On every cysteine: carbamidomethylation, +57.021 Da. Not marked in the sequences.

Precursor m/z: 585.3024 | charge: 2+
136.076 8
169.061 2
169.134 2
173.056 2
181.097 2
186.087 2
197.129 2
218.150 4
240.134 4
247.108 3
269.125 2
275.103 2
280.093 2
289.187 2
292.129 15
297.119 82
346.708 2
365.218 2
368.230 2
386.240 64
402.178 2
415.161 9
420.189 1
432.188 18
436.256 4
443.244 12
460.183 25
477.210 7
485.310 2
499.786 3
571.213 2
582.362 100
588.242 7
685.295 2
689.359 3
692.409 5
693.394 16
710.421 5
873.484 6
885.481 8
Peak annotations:
y2 +AK 218.150
y3 +A 289.187
y4 +P 386.240
y5 +V 485.310
y6 +P 582.362
y7 +Q 710.421
y8 +Y 873.484
b2 +(-17.03)-QG 169.061
b3 +Q 297.119
b4 +Y 460.183
b5 +Q 588.242
b6 +P 685.295
y4-H2O 368.230
y7-NH3 693.394
b3-NH3 280.093
b5-NH3 571.213
a3 269.125
a4 432.188
int. PV-CO 169.134
int. GQ 186.087
int. PV 197.129
int. PAA 240.134
int. QY 292.129
int. PVPA 365.218
int. QYQ 420.189
int. PVPAA 436.256
int. GQYQ 477.210
Imm-Y 136.076
Call: (-17.03)-QGQYQPVPAAK - 99%
Modified residues: cyclisation to pyroglutamate on the N-terminus
Calculated monoisotopic mass: 1168.5877 Da
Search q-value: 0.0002
From protein: ATP synthase subunit alpha (atpA, Q3ZZT9)
Protein positions: 423-433
Organism: Dehalococcoides mccartyi
Observed mass: 1168.590 Da

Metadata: Biological source: Dehalococcoides mccartyi CBDB1. Experimental condition: strain: CBDB1; material: cells; medium: carbonate-buffered synthetic medium with acetate, hydrogen and 1,2,3-trichlorobenzene. The digest was prepared with trypsin.